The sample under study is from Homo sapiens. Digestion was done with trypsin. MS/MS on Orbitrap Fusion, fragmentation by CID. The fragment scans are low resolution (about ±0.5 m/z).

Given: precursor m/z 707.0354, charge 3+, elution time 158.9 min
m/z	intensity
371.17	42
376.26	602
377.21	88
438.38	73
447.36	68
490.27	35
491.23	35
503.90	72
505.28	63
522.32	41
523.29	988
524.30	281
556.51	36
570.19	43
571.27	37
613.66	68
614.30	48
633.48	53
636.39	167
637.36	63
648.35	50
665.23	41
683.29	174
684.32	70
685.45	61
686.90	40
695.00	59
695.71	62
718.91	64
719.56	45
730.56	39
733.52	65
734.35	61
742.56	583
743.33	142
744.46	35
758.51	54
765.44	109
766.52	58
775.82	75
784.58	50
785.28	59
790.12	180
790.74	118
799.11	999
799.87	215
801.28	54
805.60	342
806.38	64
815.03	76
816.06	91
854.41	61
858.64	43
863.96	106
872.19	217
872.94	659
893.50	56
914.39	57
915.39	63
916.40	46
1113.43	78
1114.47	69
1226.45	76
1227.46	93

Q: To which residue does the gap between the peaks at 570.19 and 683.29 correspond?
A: That is a gap of 113.10, so it matches leucine or isoleucine (L/I) (residue mass 113.08).

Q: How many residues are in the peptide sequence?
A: Residue count: 17.

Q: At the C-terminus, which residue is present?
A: Lysine (K).

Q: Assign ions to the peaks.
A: 376.26 -> y1, 523.29 -> y2, 636.39 -> y3, 765.44 -> y4, 893.50 -> y5, 633.48 -> y9 2+, 718.91 -> y11 2+, 570.19 -> b5, 683.29 -> b6, 854.41 -> b8, 1113.43 -> b11, 1226.45 -> b12, 742.56 -> b14 2+, 799.11 -> b15 2+, 872.19 -> b16 2+, 505.28 -> y2-H2O, 665.23 -> b6-H2O, 790.12 -> b15-H2O 2+, 377.21 -> y1 isotope, 524.30 -> y2 isotope, 637.36 -> y3 isotope, 684.32 -> b6 isotope, 766.52 -> y4 isotope, 1114.47 -> b11 isotope

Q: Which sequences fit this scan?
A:
1. M(+15.99)SSTFIGNSTAIQELFK(+229.16) (0.99)

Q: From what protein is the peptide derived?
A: Tubulin beta-3 chain (TUBB3, Q13509), residues 363 to 379.

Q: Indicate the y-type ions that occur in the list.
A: y1, y2, y3, y4, y5, y9 and y11.